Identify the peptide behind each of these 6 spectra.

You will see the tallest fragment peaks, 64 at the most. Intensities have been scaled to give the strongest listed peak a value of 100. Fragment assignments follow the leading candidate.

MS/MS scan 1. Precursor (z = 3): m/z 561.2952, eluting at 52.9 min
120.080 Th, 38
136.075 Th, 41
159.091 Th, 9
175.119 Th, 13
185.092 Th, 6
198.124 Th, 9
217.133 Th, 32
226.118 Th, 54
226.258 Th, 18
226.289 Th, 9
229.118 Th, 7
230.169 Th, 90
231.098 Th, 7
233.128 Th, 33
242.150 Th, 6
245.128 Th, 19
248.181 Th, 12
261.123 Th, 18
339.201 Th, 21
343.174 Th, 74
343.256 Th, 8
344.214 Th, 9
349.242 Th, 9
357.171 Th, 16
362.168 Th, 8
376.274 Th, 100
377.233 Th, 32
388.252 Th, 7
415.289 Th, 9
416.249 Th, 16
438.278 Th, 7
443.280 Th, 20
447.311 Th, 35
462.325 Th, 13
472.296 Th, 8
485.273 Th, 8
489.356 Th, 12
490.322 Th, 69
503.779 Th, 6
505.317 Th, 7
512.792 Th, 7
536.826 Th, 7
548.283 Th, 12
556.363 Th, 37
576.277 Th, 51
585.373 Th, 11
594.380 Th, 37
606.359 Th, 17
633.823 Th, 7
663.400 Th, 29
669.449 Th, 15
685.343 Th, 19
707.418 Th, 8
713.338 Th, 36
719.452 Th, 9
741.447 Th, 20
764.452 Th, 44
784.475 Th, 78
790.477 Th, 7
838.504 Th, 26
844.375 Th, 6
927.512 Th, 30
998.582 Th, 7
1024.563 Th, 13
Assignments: 120.08 (F immonium); 159.09 (W immonium); 230.17 (tag ion); 357.17 (b3++); 376.27 (y1); 388.25 (a1); 416.25 (b1); 447.31 (y2); 485.27 (y6++); 548.28 (a2); 576.28 (b2); 594.38 (y3); 633.82 (y8++); 685.34 (a3); 713.34 (b3); 741.45 (y4); 838.50 (y5); 844.38 (b4)
Assignment: [TMT6plex]-WC[Carbamidomethyl]HMPFFAK[TMT6plex] - 0.99
Mods: a TMT 6/10/11-plex tag on the N-terminus, carbamidomethylation on C2 and a TMT 6/10/11-plex tag on K9
Calculated mass: 1680.8675 Da
Bonds covered: 8 of 8
Protein match: RNA polymerase-associated protein RTF1 homolog (RTF1, Q92541)
Protein positions: 372-380
Organism: Homo sapiens
Order not shown by the fragments: none

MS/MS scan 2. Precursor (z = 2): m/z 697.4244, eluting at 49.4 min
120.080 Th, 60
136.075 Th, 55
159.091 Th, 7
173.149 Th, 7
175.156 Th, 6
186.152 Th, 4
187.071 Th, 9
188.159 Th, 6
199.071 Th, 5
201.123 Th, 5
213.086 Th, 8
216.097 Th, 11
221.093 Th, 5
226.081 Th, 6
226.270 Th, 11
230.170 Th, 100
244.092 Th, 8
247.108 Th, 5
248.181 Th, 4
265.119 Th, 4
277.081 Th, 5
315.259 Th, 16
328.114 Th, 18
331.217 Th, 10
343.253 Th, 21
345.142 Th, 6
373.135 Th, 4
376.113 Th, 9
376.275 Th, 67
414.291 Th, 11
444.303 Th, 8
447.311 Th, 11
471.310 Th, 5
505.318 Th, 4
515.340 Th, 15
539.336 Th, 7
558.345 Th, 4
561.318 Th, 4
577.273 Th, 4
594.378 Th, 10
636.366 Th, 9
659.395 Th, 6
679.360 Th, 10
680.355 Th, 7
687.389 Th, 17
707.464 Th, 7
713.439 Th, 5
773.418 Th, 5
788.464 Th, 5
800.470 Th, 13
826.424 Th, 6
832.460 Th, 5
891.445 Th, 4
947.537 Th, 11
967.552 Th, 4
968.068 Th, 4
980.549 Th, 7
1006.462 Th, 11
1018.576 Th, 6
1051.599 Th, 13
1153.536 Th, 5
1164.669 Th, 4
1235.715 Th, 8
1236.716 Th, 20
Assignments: 120.08 (F immonium); 216.10 (internal AGS); 230.17 (tag ion); 315.26 (a1); 343.25 (b1); 345.14 (internal AGSE); 376.28 (y1); 414.29 (b2); 447.31 (y2); 471.31 (b3); 558.35 (b4); 594.38 (y3); 659.40 (a5); 687.39 (b5); 707.46 (y4); 800.47 (b6); 947.54 (b7); 980.55 (y7); 1018.58 (b8); 1051.60 (y8)
Assignment: [TMT6plex]-LAGSELFAK[TMT6plex] - 0.99
Mods: a TMT 6/10/11-plex tag on the N-terminus and a TMT 6/10/11-plex tag on K9
Calculated mass: 1392.8382 Da
Bonds covered: 8 of 8
Protein match: Zinc finger CCCH domain-containing protein 13 (ZC3H13, Q5T200)
Protein positions: 1536-1544
Organism: Homo sapiens
Order not shown by the fragments: none

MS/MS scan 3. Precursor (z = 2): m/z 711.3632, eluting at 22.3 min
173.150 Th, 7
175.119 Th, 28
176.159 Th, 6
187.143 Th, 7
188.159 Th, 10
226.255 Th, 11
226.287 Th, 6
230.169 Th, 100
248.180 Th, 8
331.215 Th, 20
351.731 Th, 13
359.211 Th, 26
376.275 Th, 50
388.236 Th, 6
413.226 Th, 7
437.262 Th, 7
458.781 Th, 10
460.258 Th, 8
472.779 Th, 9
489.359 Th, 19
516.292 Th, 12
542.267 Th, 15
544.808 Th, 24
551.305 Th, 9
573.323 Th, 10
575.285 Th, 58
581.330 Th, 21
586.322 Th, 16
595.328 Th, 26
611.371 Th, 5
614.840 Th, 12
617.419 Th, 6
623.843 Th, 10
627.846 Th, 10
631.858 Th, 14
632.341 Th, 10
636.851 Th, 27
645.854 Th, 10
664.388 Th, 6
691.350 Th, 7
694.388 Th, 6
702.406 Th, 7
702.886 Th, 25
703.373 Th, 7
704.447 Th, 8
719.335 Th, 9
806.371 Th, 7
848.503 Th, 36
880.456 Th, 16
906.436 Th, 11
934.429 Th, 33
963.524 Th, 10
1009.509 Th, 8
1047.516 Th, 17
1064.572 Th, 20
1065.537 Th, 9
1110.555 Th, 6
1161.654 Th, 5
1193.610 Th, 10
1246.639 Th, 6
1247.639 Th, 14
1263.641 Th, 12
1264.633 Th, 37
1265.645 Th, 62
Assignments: 175.12 (y1); 230.17 (tag ion); 388.24 (b2); 413.23 (y3); 542.27 (y4); 551.31 (b3); 664.39 (b4); 880.46 (b6); 1009.51 (b7); 1110.56 (b8)
Assignment: [TMT6plex]-GTYLTDETHR - 0.90
Mods: a TMT 6/10/11-plex tag on the N-terminus
Calculated mass: 1420.7149 Da
Bonds covered: 7 of 9
Protein match: Membrane cofactor protein (CD46, P15529)
Protein positions: 376-385
Organism: Homo sapiens
Order not shown by the fragments: G1-T2, T5-D6

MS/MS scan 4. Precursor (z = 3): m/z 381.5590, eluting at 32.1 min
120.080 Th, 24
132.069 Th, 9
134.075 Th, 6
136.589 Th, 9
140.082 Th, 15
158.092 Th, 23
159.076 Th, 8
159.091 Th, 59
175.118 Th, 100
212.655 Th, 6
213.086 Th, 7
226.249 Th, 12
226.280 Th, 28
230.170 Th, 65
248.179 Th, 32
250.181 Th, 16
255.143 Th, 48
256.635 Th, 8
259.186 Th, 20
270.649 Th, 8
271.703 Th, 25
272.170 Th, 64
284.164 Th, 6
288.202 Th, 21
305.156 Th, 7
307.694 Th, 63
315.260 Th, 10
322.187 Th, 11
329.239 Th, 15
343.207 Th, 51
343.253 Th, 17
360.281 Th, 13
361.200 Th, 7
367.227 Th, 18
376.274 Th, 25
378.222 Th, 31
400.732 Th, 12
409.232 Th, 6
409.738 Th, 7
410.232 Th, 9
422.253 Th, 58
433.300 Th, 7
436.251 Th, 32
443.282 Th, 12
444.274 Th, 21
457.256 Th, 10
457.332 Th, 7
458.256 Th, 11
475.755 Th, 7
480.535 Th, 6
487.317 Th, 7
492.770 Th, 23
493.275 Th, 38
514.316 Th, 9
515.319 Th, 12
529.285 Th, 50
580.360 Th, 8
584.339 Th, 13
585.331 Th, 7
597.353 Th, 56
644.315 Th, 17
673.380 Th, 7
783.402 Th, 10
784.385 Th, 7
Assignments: 136.59 (y2++); 158.09 (y1-NH3); 159.09 (W immonium); 175.12 (y1); 230.17 (tag ion); 250.18 (b2++); 255.14 (y2-NH3); 256.64 (y4-NH3++); 272.17 (y2); 307.69 (b3++); 315.26 (a1); 343.21 (y3); 343.25 (b1); 400.73 (b4++); 436.25 (b5++); 529.29 (y4); 597.35 (b3-NH3); 644.32 (y5)
Assignment: [TMT6plex]-LRDWAPR - 0.99
Mods: a TMT 6/10/11-plex tag on the N-terminus
Calculated mass: 1141.6559 Da
Bonds covered: 6 of 6
Protein match: Guanidinoacetate N-methyltransferase (GAMT, Q14353)
Protein positions: 99-105
Organism: Homo sapiens
Order not shown by the fragments: none

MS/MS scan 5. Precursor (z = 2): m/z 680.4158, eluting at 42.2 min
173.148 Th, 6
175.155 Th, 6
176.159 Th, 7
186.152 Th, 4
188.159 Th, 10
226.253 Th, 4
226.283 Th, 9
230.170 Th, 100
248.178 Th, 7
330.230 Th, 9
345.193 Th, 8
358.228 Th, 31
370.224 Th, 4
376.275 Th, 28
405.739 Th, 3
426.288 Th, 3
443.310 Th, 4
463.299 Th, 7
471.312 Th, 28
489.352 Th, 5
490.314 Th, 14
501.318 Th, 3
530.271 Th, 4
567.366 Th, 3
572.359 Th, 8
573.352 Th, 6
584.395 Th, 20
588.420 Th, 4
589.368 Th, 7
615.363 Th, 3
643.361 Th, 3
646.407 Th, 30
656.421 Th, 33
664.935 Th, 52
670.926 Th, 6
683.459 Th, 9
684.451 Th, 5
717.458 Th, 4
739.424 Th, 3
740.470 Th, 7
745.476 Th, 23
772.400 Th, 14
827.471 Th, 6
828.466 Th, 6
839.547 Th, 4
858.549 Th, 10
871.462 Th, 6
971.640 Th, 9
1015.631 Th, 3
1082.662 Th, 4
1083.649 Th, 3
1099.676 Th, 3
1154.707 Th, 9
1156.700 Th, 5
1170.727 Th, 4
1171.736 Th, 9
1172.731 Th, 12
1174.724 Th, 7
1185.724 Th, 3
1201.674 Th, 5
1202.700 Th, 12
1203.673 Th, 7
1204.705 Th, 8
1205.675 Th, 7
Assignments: 230.17 (tag ion); 345.19 (b1); 376.28 (y1); 489.35 (y2); 530.27 (b3); 588.42 (y3); 615.36 (a4); 643.36 (b4); 717.46 (y4); 772.40 (b5); 871.46 (b6); 1015.63 (y7)
Assignment: [TMT6plex]-DQGLEVLK[TMT6plex] - 0.90
Mods: a TMT 6/10/11-plex tag on the N-terminus and a TMT 6/10/11-plex tag on K8
Calculated mass: 1358.8175 Da
Bonds covered: 6 of 7
Protein match: Membrane-bound transcription factor site-1 protease (MBTPS1, Q14703)
Protein positions: 809-816
Organism: Homo sapiens
Order not shown by the fragments: Q2-G3

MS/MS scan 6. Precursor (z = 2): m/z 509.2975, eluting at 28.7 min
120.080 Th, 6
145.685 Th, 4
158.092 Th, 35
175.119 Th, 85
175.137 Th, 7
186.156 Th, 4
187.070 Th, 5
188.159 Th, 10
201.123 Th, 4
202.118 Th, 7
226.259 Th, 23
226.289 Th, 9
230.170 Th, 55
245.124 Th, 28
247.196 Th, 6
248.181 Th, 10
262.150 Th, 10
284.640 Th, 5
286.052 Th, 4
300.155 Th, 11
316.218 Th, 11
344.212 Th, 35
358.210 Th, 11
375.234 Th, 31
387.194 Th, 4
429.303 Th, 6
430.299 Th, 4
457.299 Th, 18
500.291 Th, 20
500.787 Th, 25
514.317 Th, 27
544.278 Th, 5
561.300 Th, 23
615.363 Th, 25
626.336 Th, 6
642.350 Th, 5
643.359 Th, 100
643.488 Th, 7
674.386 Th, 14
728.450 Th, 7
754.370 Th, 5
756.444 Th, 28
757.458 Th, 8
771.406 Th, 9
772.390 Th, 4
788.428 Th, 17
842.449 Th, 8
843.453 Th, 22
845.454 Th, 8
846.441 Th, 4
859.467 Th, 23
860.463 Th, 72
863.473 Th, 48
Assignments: 158.09 (y1-NH3); 175.12 (y1); 187.07 (internal GE); 201.12 (internal LS); 230.17 (tag ion); 245.12 (y2-NH3); 262.15 (y2); 300.16 (internal LGE); 316.22 (a1); 344.21 (b1); 358.21 (y3-NH3); 375.23 (y3); 429.30 (a2); 457.30 (b2); 500.29 (precursor-H2O++); 500.79 (precursor-NH3++); 514.32 (b3); 561.30 (y5); 615.36 (a4); 626.34 (b4-NH3); 643.36 (b4); 674.39 (y6); 728.45 (a5); 756.44 (b5)
Assignment: [TMT6plex]-NLGELSR - 0.99
Mods: a TMT 6/10/11-plex tag on the N-terminus
Calculated mass: 1016.5817 Da
Bonds covered: 6 of 6
Protein match: Myelin basic protein (MBP, P02686)
Protein positions: 31-37
Organism: Homo sapiens
Order not shown by the fragments: none

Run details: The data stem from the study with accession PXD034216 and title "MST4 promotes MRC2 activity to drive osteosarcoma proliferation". Source organism: Homo sapiens. Sample conditions: strain: SaOS-2; material: osteosarcoma cells; tmt mix: MST4 overexpression and empty vector control, three replicates each. The sample was digested using trypsin. Which instrument and fragmentation? Orbitrap Fusion and HCD.